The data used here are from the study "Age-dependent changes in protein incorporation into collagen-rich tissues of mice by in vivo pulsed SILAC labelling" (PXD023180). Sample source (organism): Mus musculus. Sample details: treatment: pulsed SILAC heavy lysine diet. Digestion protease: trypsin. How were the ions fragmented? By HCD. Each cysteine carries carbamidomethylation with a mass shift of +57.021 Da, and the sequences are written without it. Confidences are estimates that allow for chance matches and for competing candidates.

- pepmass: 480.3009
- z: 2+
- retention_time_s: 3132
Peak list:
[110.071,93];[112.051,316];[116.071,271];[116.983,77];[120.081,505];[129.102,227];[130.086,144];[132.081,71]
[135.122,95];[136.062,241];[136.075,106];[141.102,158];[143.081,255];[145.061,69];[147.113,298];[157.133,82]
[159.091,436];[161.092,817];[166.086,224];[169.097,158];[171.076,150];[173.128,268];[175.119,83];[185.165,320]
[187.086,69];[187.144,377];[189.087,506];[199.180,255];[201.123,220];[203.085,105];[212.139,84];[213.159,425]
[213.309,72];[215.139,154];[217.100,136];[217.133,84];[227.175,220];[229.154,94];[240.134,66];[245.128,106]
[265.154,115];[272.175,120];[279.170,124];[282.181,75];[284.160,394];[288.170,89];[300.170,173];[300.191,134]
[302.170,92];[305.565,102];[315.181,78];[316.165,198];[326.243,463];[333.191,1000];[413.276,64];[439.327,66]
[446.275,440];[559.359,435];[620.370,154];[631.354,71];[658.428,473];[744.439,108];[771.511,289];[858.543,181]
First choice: TSLVILWK
Confidence in the match: high
PTMs: none; Molecular formula: C47H78N10O11; Calculated monoisotopic mass: 958.5852 Da; Matched intensity: 65%; Bonds covered: 7 of 7; From protein: Myomesin 2 (Myom2, Q14BI5); Location: 827-834; Organism: Mus musculus; Termini: one end was not made by the enzyme; Order not shown by the fragments: none
Labelled peaks: y1-H2O 129.102, y1-NH3 130.086, y1 147.113, imm. W 159.091, a2 161.092, b2-H2O 171.076, internal SL-CO 173.128, internal LV-CO 185.165, b2 189.087, internal IL-CO 199.180, internal SL 201.123, internal LV 213.159, internal IL 227.175, internal LW-CO 272.175, internal SLV-H2O 282.181, b3-H2O 284.160, internal LW 300.170, internal SLV 300.191, b3 302.170, y2-H2O 315.181, y2-NH3 316.165, internal LVI 326.243, y2 333.191, internal SLVI 413.276, internal LVIL 439.327, y3 446.275, y4 559.359, y5 658.428, y6 771.511, y7 858.543